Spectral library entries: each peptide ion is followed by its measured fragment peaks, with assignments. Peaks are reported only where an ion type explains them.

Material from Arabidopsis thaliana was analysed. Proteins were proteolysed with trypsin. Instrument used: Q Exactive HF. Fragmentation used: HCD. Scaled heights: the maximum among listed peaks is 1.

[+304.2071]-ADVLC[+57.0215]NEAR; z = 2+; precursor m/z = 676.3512
861.42 1.000 y7+ / 246.16 0.766 y2+
175.12 0.701 y1+ / 491.28 0.483 b2+
590.35 0.457 b3+ / 102.06 0.408 immonium E
703.43 0.408 b4+ / 305.21 0.382 whole tag
463.28 0.310 a2+ / 158.09 0.237 y1-NH3+
976.45 0.167 y8+ / 112.09 0.141 immonium R-NH3
472.22 0.140 y4-NH3+ / 1106.56 0.114 b7+
762.36 0.111 y6+ / 376.25 0.108 b1+
Confidence in the match: 99%

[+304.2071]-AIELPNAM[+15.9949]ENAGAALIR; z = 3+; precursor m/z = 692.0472
618.38 1.000 b3+ / 731.46 0.703 b4+
212.10 0.339 internal-PN / 600.38 0.282 y6+
489.33 0.268 b2+ / 376.25 0.263 b1+
785.46 0.235 y8+ / 914.50 0.220 y9+
175.12 0.203 y1+ / 671.42 0.202 y7+
283.14 0.133 internal-PNA / 997.54 0.121 y10-CH4SO+
1068.58 0.090 y11-CH4SO+ / 703.47 0.090 a4+
590.38 0.083 a3+ / 472.32 0.073 y4+
184.11 0.061 internal-PN-CO / 896.49 0.056 y9-H2O+
713.45 0.055 b4-H2O+ / 288.20 0.054 y2+
942.56 0.053 b6+ / 1182.62 0.049 y12-CH4SO+
401.29 0.048 y3+ / 543.36 0.048 y5+
348.26 0.047 a1+ / 897.48 0.045 y9-NH3+
1279.67 0.045 y13-CH4SO+ / 102.06 0.044 immonium E
271.18 0.044 y2-NH3+ / 768.43 0.042 y8-NH3+
305.21 0.039 whole tag / 461.34 0.038 a2+
200.10 0.033 internal-AGA / 158.09 0.032 y1-NH3+
430.17 0.032 internal-PNAM[+15.9949] / 219.08 0.031 internal-AM[+15.9949]
313.19 0.030 internal-GAAL / 277.08 0.028 internal-M[+15.9949]E
1061.54 0.027 y10+ / 1013.59 0.026 b7+
384.26 0.020 y3-NH3+ / 186.09 0.018 internal-NA
391.13 0.017 internal-M[+15.9949]EN
Confidence in the match: 99%

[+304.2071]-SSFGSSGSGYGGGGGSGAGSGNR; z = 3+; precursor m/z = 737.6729
136.08 1.000 immonium Y / 990.43 0.752 y13+
120.08 0.618 immonium F / 683.37 0.351 b4+
618.29 0.309 y7+ / 175.12 0.291 y1+
933.42 0.255 y12+ / 876.40 0.255 y11+
490.23 0.231 y5+ / 626.35 0.211 b3+
819.38 0.211 y10+ / 305.21 0.183 whole tag
1058.52 0.162 b9+ / 392.24 0.160 b1+
770.40 0.156 b5+ / 479.28 0.153 b2+
762.35 0.146 y9+ / 221.09 0.143 internal-GY
145.06 0.130 internal-GS / 705.32 0.109 y8+
914.46 0.109 b7+ / 561.27 0.098 y6+
857.44 0.097 b6+ / 1153.51 0.082 y14+
416.19 0.081 y4-NH3+
Confidence in the match: 99%

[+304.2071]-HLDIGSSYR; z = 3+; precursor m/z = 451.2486
305.21 1.000 whole tag / 442.27 0.516 b1+
110.07 0.356 immonium H / 569.27 0.326 y5+
335.70 0.300 b3++ / 175.12 0.213 y1+
414.28 0.208 a1+ / 221.64 0.208 b1++
682.35 0.199 y6+ / 136.08 0.150 immonium Y
797.38 0.130 y7+ / 158.09 0.096 y1-NH3+
670.39 0.070 b3+ / 321.16 0.061 y2-NH3+
Confidence in the match: 99%